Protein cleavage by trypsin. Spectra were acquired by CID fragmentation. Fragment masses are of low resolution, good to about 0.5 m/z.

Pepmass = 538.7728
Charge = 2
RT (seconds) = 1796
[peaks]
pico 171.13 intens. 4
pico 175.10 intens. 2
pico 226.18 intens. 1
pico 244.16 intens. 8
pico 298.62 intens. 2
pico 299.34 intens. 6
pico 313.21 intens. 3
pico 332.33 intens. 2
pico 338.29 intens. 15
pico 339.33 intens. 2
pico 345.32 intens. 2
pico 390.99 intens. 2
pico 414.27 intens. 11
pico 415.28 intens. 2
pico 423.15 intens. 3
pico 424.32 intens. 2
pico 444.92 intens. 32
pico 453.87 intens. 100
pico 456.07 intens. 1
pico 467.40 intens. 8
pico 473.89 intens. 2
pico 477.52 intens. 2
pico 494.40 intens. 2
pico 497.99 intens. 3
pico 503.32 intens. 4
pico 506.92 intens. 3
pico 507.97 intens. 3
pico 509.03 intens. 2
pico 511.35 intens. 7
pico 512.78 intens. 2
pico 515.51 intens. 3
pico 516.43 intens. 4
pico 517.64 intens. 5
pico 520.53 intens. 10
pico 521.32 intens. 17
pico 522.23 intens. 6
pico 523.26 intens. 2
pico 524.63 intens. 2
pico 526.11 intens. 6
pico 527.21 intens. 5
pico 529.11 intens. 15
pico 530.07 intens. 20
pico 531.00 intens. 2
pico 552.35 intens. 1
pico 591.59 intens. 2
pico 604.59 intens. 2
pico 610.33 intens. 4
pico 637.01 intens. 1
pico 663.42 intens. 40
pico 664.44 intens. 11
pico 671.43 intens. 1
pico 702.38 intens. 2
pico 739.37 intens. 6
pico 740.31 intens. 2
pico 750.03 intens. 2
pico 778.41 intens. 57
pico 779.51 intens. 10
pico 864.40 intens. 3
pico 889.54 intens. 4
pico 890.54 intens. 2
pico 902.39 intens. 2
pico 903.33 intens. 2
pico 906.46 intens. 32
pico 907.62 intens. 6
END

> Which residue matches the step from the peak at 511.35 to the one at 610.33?
The peaks are 98.98 apart, matching valine (V) with residue mass 99.07.

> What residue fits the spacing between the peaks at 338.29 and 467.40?
A gap of 129.11 fits glutamate (E), residue mass 129.04.

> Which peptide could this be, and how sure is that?
AVQDPVEYR, 0.99

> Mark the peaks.
171.13 [b2], 175.10 [y1], 299.34 [b3], 338.29 [y2], 414.27 [b4], 415.28 [b4 M+1], 444.92 [y7-H2O++], 453.87 [y7++], 467.40 [y3], 503.32 [y8++], 511.35 [b5], 530.07 [prec-H2O++], 610.33 [b6], 663.42 [y5], 664.44 [y5 M+1], 739.37 [b7], 740.31 [b7 M+1], 778.41 [y6], 779.51 [y6 M+1], 889.54 [y7-NH3], 890.54 [y7-NH3 M+1], 902.39 [b8], 903.33 [b8 M+1], 906.46 [y7], 907.62 [y7 M+1]